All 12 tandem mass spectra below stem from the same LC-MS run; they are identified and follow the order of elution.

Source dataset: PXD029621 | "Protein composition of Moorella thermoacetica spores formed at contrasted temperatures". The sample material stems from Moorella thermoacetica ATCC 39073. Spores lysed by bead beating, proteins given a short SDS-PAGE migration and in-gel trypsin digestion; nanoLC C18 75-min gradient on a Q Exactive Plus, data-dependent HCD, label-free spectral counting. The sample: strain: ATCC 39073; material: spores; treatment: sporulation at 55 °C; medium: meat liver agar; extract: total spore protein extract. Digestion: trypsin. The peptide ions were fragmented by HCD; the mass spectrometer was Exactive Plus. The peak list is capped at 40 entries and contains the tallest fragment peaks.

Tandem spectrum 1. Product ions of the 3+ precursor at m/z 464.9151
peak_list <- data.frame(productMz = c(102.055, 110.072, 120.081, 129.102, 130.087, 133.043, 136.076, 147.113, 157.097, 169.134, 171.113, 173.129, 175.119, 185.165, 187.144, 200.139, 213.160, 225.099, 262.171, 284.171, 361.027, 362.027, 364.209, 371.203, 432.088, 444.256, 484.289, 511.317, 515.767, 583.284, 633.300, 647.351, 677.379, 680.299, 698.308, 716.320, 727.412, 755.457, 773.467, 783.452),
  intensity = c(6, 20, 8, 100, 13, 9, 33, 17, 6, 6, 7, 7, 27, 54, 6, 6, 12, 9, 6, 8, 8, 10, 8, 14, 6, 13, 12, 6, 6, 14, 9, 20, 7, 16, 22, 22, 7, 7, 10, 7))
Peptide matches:
1. SKGVTC(+57.02)IYISHK (confident, 99%)
Assignments: 147.113: y(1)+, 284.171: y(2)+, 371.203: y(3)+, 484.289: y(4)+, 647.351: y(5)+, 633.300: b(6)+, 129.102: y(1)-H2O+, 130.087: y(1)-NH3+, 110.072: imm(H), 133.043: imm(C(cam)), 136.076: imm(Y)

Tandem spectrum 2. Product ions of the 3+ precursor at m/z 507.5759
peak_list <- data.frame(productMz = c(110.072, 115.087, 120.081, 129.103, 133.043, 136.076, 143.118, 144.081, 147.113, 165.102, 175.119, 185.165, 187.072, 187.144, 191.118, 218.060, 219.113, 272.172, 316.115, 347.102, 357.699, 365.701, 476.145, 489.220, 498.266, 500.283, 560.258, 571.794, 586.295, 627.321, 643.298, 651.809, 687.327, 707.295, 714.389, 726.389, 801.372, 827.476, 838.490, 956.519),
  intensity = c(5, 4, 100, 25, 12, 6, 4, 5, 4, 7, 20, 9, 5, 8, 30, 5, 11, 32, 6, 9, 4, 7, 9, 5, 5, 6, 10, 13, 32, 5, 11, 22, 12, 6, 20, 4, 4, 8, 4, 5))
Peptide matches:
1. FAC(+57.02)GEEIKGQEPR (confident, 99%)
Assignments: 175.119: y(1)+, 272.172: y(2)+, 586.295: y(5)+, 714.389: y(6)+, 357.699: y(6)++, 827.476: y(7)+, 956.519: y(8)+, 571.794: y(10)++, 651.809: y(11)++, 687.327: y(12)++, 219.113: b(2)+, 643.298: y(11)-NH3++, 191.118: a(2)+, 187.072: int. GE, 218.060: int. C(+57.02)G, 316.115: int. GEE, 347.102: int. C(+57.02)GE, 476.145: int. C(+57.02)GEE, 120.081: imm(F), 133.043: imm(C(cam))

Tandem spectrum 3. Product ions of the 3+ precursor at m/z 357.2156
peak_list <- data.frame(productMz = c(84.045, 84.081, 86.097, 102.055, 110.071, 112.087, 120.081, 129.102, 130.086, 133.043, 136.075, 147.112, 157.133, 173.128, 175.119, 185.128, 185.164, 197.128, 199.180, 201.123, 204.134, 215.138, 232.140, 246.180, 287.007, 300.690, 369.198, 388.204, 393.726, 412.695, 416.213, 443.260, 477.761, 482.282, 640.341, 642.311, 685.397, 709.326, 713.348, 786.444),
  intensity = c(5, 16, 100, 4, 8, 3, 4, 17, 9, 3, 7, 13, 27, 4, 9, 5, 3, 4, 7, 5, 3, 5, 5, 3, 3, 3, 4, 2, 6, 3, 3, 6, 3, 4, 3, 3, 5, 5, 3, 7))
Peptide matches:
1. AIVTLRPGDK (confident, 99%)
Assignments: 147.112: y(1)+, 416.213: y(4)+, 685.397: y(6)+, 786.444: y(7)+, 393.726: y(7)++, 443.260: y(8)++, 185.128: b(2)+, 129.102: y(1)-H2O+, 130.086: y(1)-NH3+, 157.133: a(2)+, 173.128: int. VT-CO, 197.128: int. TL-H2O, 201.123: int. VT, 215.138: int. TL, 84.081: imm(K-NH3), 86.097: imm(L/I), 112.087: imm(R-NH3)
Another precursor seems to contribute: LLEAC(+57.02)LHGR (3+), giving 175.119: y(1)+, 232.140: y(2)+, 369.198: y(3)+, 482.282: y(4)+, 642.311: y(5)+, 713.348: y(6)+

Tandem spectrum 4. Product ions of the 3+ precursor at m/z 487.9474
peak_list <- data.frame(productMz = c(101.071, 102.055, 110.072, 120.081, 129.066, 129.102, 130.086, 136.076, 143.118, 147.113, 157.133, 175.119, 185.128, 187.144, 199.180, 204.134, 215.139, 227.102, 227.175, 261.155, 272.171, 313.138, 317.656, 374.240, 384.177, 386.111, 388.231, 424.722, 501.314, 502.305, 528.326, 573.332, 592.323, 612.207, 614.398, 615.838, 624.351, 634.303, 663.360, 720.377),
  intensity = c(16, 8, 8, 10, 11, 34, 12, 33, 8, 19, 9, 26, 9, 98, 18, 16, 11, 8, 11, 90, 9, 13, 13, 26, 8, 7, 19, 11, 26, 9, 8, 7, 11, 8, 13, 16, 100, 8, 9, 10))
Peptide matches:
1. TIPRDHQLLAAAR (confident, 99%)
Assignments: 175.119: y(1)+, 388.231: y(4)+, 501.314: y(5)+, 614.398: y(6)+, 624.351: y(11)++, 215.139: b(2)+, 720.377: b(6)+, 424.722: b(7)++, 615.838: y(11)-NH3++, 187.144: a(2)+, 157.133: int. LA-CO, 185.128: int. LA, 199.180: int. LL-CO, 227.175: int. LL, 634.303: int. PRDHQ, 101.071: imm(Q), 110.072: imm(H)

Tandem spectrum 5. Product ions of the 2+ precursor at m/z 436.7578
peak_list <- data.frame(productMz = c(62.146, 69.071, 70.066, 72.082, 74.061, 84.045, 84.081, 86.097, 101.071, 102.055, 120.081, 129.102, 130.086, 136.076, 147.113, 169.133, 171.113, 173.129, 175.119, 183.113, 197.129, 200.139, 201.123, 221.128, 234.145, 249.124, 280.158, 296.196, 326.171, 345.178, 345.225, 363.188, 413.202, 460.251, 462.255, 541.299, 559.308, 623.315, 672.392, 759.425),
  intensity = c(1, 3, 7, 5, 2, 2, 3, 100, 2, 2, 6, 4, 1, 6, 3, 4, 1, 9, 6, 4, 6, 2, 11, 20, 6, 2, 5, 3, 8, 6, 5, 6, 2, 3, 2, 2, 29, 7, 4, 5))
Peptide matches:
1. ISIPVESK (confident, 99%)
Assignments: 147.113: y(1)+, 234.145: y(2)+, 363.188: y(3)+, 462.255: y(4)+, 559.308: y(5)+, 280.158: y(5)++, 672.392: y(6)+, 759.425: y(7)+, 201.123: b(2)+, 129.102: y(1)-H2O+, 130.086: y(1)-NH3+, 345.178: y(3)-H2O+, 541.299: y(5)-H2O+, 183.113: b(2)-H2O+, 296.196: b(3)-H2O+, 173.129: a(2)+, 169.133: int. PV-CO, 197.129: int. PV, 326.171: int. PVE, 413.202: int. PVES, 70.066: imm(P), 72.082: imm(V), 84.045: imm(E-H2O), 84.081: imm(K-NH3), 86.097: imm(L/I), 102.055: imm(E)

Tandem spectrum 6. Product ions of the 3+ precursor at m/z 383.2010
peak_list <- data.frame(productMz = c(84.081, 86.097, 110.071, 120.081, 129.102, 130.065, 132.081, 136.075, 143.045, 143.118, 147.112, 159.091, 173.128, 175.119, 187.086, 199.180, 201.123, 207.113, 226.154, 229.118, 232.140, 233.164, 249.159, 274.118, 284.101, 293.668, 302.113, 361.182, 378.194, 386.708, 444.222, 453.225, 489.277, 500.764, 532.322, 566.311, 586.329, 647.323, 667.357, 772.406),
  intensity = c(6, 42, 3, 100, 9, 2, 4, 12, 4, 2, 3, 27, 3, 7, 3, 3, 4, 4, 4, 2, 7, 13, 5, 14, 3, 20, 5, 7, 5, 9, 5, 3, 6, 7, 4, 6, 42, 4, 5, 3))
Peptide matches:
1. FLDWPKEGR (confident, 99%)
Assignments: 175.119: y(1)+, 232.140: y(2)+, 361.182: y(3)+, 489.277: y(4)+, 586.329: y(5)+, 293.668: y(5)++, 772.406: y(6)+, 386.708: y(6)++, 444.222: y(7)++, 500.764: y(8)++, 378.194: y(6)-NH3++, 233.164: a(2)+, 201.123: int. LD-CO, 226.154: int. PK, 229.118: int. LD, 274.118: int. DW-CO, 302.113: int. DW, 84.081: imm(K-NH3), 86.097: imm(L/I), 120.081: imm(F), 159.091: imm(W)

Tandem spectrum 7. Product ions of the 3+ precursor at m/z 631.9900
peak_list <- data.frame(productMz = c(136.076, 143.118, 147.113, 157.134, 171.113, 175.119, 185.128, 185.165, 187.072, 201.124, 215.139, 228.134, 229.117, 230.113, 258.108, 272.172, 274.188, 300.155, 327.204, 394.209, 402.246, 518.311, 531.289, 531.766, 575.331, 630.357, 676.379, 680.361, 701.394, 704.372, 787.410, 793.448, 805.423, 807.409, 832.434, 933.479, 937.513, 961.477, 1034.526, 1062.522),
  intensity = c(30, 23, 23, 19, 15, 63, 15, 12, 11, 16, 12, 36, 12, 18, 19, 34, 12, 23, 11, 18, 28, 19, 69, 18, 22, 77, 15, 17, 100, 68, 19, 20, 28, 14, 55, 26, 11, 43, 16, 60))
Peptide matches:
1. RLTFGETQEMAVEQVR (confident, 99%)
Assignments: 175.119: y(1)+, 274.188: y(2)+, 402.246: y(3)+, 531.289: y(4)+, 630.357: y(5)+, 701.394: y(6)+, 832.434: y(7)+, 961.477: y(8)+, 518.311: b(4)+, 575.331: b(5)+, 704.372: b(6)+, 805.423: b(7)+, 933.479: b(8)+, 1062.522: b(9)+, 531.766: b(9)++, 787.410: b(7)-H2O+, 394.209: b(7)-H2O++, 676.379: a(6)+, 1034.526: a(9)+, 143.118: int. AV-CO, 171.113: int. AV, 187.072: int. GE, 201.124: int. VE-CO, 215.139: int. LT, 228.134: int. QV, 229.117: int. VE, 230.113: int. TQ, 258.108: int. QE, 300.155: int. AVE

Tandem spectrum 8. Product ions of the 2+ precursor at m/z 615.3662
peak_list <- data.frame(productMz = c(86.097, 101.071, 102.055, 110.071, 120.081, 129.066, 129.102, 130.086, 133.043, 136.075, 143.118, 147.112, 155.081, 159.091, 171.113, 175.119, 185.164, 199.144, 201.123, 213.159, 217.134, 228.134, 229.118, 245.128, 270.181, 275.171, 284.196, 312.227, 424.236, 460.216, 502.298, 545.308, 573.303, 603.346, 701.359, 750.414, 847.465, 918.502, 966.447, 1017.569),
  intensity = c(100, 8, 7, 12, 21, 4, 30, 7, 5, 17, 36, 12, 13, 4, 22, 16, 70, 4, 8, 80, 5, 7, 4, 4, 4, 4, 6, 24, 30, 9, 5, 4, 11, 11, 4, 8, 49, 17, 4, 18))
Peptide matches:
1. LVVAPFTNIQK (confident, 99%)
Assignments: 147.112: y(1)+, 275.171: y(2)+, 502.298: y(4)+, 603.346: y(5)+, 750.414: y(6)+, 847.465: y(7)+, 424.236: y(7)++, 918.502: y(8)+, 1017.569: y(9)+, 213.159: b(2)+, 312.227: b(3)+, 129.102: y(1)-H2O+, 130.086: y(1)-NH3+, 185.164: a(2)+, 143.118: int. VA-CO, 171.113: int. VA, 199.144: int. VV, 217.134: int. PF-CO, 228.134: int. NI, 245.128: int. PF, 270.181: int. VVA, 460.216: int. PFTN, 573.303: int. PFTNI, 701.359: int. PFTNIQ, 86.097: imm(L/I), 101.071: imm(Q), 120.081: imm(F)

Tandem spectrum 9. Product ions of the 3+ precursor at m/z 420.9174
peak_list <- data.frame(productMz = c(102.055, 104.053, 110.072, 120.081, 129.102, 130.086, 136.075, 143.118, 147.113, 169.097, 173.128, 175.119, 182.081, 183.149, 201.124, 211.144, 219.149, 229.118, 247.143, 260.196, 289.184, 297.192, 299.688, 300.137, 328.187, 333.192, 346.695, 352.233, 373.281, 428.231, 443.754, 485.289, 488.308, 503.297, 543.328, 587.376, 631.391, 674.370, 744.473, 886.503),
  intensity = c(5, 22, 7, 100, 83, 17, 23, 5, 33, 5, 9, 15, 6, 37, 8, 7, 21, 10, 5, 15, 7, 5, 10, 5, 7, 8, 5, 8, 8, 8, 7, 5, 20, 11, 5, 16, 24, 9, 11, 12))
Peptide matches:
1. FVKPAMVDLLK (confident, 99%)
Assignments: 147.113: y(1)+, 260.196: y(2)+, 373.281: y(3)+, 488.308: y(4)+, 587.376: y(5)+, 886.503: y(8)+, 443.754: y(8)++, 247.143: b(2)+, 543.328: b(5)+, 674.370: b(6)+, 129.102: y(1)-H2O+, 130.086: y(1)-NH3+, 219.149: a(2)+, 169.097: int. PA, 201.124: int. DL-CO, 229.118: int. DL, 297.192: int. KPA, 300.137: int. PAM, 328.187: int. VDL, 428.231: int. KPAM, 104.053: imm(M), 120.081: imm(F)

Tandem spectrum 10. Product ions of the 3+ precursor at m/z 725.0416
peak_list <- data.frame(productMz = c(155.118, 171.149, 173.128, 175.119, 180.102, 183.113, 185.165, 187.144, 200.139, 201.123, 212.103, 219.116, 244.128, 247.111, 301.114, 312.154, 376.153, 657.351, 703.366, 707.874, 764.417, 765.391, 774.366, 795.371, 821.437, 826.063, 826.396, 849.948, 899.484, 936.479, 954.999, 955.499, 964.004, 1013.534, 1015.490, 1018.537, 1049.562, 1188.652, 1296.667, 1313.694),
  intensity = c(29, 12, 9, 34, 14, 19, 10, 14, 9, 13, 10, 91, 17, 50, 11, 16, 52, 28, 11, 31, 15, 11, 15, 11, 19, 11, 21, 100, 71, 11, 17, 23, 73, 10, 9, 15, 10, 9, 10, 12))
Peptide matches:
1. M(+15.99)VEVGNITPAISLEGWRER (confident, 99%)
Assignments: 175.119: y(1)+, 703.366: y(5)+, 1313.694: y(11)+, 657.351: y(11)++, 707.874: y(12)++, 764.417: y(13)++, 821.437: y(14)++, 849.948: y(15)++, 899.484: y(16)++, 964.004: y(17)++, 1013.534: y(18)++, 247.111: b(2)+, 376.153: b(3)+, 1015.490: y(8)-NH3+, 1296.667: y(11)-NH3+, 954.999: y(17)-H2O++, 955.499: y(17)-NH3++, 183.113: b(2)-CH4SO+, 312.154: b(3)-CH4SO+, 219.116: a(2)+, 173.128: int. IS-CO, 201.123: int. IS

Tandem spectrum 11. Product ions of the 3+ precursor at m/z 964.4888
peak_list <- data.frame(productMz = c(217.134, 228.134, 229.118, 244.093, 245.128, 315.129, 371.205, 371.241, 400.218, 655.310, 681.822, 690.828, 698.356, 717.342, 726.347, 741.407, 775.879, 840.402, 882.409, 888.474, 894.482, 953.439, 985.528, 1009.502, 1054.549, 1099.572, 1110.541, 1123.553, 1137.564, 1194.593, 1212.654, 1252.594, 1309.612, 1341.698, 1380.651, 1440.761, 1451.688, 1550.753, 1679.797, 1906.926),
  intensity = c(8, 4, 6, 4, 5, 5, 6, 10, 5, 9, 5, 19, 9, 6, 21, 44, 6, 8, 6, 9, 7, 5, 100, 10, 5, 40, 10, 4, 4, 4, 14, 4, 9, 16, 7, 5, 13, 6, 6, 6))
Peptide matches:
1. AGEGLGGRPVDQGDAAVELNPFPC(+57.02)LPVR (confident, 99%)
Assignments: 371.241: y(3)+, 741.407: y(6)+, 371.205: y(6)++, 888.474: y(7)+, 985.528: y(8)+, 1099.572: y(9)+, 1212.654: y(10)+, 1341.698: y(11)+, 1440.761: y(12)+, 315.129: b(4)+, 698.356: b(8)+, 894.482: b(10)+, 1009.502: b(11)+, 1137.564: b(12)+, 1194.593: b(13)+, 1309.612: b(14)+, 655.310: b(14)++, 1380.651: b(15)+, 690.828: b(15)++, 1451.688: b(16)+, 726.347: b(16)++, 1550.753: b(17)+, 775.879: b(17)++, 1679.797: b(18)+, 840.402: b(18)++, 1906.926: b(20)+, 681.822: b(15)-H2O++, 717.342: b(16)-H2O++, 1252.594: b(25)-NH3++, 217.134: int. PF-CO, 228.134: int. LN, 229.118: int. VE, 244.093: int. DQ, 245.128: int. PF

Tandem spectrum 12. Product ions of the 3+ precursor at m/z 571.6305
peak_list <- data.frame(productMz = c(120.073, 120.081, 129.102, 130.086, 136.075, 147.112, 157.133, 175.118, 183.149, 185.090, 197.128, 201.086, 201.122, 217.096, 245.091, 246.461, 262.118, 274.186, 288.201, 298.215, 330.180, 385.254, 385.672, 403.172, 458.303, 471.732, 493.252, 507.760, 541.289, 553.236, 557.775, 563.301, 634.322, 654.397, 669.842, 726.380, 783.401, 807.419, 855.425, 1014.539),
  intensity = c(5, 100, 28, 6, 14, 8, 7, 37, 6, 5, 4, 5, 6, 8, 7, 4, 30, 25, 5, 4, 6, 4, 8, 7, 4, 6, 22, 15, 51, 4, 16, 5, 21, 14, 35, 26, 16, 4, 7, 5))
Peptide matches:
1. FNLAADFRDIFEVR (confident, 99%)
Assignments: 175.118: y(1)+, 274.186: y(2)+, 541.289: y(8)++, 634.322: y(10)++, 669.842: y(11)++, 726.380: y(12)++, 783.401: y(13)++, 262.118: b(2)+, 245.091: b(2)-NH3+, 120.081: imm(F)